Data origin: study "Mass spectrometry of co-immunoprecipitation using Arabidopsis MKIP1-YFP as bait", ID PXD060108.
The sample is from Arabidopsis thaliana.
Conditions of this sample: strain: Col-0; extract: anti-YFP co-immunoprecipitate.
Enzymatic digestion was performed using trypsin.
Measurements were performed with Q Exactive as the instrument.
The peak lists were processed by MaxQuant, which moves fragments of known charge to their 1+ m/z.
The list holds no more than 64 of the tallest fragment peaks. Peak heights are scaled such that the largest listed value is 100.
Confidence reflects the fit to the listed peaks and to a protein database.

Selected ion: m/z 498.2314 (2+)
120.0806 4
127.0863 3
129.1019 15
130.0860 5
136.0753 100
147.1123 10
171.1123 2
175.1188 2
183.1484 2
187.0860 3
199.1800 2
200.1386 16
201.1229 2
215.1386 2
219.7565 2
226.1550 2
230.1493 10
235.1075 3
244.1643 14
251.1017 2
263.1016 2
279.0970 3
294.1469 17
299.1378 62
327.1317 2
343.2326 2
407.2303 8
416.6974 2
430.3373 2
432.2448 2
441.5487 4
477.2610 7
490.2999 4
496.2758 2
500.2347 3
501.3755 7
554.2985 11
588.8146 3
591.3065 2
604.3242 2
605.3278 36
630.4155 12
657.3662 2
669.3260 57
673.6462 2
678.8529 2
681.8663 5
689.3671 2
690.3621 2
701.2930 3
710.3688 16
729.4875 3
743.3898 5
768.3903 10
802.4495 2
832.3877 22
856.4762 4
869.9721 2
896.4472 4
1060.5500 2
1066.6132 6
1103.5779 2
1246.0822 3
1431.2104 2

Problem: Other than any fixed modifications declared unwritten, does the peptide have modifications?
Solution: The answer is yes: oxidation on M6.

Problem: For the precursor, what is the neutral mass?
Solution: The calculation (m/z − 1.00728) × 2 returns 994.448 Da.

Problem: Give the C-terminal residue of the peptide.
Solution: K = lysine.

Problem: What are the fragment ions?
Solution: 147.1123 (y1 +K), 294.1469 (y2 +M[+15.9949]), 407.2303 (y3 +I), 554.2985 (y4 +F), 669.3260 (y5 +D), 832.3877 (y6 +Y), 416.6974 (y6²⁺), 327.1317 (b2 +YY), 129.1019 (y1-H2O), 130.0860 (y1-NH3), 230.1493 (y2-CH4SO), 343.2326 (y3-CH4SO), 490.2999 (y4-CH4SO), 605.3278 (y5-CH4SO), 768.3903 (y6-CH4SO), 299.1378 (a2), 235.1075 (internal DF-CO), 251.1017 (internal YD-CO), 263.1016 (internal DF), 279.0970 (internal YD), 120.0806 (immonium F), 136.0753 (immonium Y)

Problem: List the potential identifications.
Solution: YYDFIM[+15.9949]K (confidence 99%)

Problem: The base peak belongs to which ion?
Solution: The peak at m/z 136.0753 is the ion immonium Y, which here means the immonium ion of tyrosine.